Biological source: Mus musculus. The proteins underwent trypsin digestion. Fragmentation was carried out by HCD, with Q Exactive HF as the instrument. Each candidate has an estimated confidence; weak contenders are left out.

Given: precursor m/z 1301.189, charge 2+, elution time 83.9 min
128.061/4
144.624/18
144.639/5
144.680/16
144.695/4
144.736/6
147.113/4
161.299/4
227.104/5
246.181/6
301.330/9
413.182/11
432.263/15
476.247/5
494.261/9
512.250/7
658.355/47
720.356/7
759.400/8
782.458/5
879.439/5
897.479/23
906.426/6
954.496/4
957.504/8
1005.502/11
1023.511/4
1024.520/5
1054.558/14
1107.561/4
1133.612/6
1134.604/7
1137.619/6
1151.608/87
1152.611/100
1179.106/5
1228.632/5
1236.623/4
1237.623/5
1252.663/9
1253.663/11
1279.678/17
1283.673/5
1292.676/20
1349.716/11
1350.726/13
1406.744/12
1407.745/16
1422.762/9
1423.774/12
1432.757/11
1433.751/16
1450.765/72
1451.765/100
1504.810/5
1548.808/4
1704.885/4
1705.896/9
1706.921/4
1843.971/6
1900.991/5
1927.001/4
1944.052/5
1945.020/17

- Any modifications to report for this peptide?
  Modifications to report: none.

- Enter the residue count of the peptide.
  24 residues in total.

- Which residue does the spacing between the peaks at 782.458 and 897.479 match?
  A gap of 115.021 fits aspartate (D), residue mass 115.027.

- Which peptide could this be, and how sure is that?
  * AQEILARDGPNALTPPPTTPEWVK | 0.99

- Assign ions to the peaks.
  y1 = 147.113; y2 = 246.181; y3 = 432.263; y5 = 658.355; y6 = 759.400; y8 = 957.504; y9 = 1054.558; y10 = 1151.608; y11 = 1252.663; y16 = 1704.885; b7 = 782.458; b8 = 897.479; b9 = 954.496; b12 = 1236.623; b13 = 1349.716; b14 = 1450.765; b14-H2O = 1432.757; b14-NH3 = 1433.751; b19-NH3 = 1927.001; a14 = 1422.762; prec-NH3^2+ = 1292.676; internal-PE = 227.104; internal-PEW = 413.182; internal-PPPTT = 494.261; internal-PEWV = 512.250; y10 M+1 = 1152.611; b12 M+1 = 1237.623; y11 M+1 = 1253.663; b13 M+1 = 1350.726; a14 M+1 = 1423.774; b14 M+1 = 1451.765